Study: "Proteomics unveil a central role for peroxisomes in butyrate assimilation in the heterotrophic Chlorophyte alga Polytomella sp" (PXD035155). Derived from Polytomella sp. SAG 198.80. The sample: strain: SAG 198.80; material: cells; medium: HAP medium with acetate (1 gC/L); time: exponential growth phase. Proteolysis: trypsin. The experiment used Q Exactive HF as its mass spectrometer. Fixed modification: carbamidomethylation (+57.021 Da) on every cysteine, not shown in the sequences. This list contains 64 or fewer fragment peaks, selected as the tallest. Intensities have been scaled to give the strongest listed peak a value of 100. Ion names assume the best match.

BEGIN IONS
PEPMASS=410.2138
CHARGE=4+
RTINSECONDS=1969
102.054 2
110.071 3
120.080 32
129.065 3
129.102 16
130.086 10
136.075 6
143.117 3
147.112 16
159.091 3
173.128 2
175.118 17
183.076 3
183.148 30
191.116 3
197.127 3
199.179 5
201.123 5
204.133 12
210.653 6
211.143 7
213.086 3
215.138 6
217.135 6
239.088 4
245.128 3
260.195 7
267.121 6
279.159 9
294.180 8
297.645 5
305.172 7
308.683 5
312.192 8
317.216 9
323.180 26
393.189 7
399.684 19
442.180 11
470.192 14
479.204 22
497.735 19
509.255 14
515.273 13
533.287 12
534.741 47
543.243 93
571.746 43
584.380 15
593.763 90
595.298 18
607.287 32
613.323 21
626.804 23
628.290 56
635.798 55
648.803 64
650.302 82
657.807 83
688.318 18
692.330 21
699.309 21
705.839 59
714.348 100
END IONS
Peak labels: 147.112 -> y1+; 204.133 -> y2+; 317.216 -> y3+; 399.684 -> y7++; 607.287 -> y11++; 657.807 -> y12++; 714.348 -> y13++; 211.143 -> b2+; 129.102 -> y1-H2O+; 130.086 -> y1-NH3+; 648.803 -> y12-H2O++; 705.839 -> y13-NH3++; 183.148 -> a2+; 294.180 -> internal PLT-H2O; 312.192 -> internal PLT
Hits:
1. IPLTSNTIVEQSLGK plus a calcium ion in place of two protons (+37.947 Da), site not determined	90%
Protein match: 60S ribosomal protein L7 (PPAR00522_LOCUS6996, A0A7S0YHE6) | Residues: 158-172 | Measured neutral mass: 1636.826 Da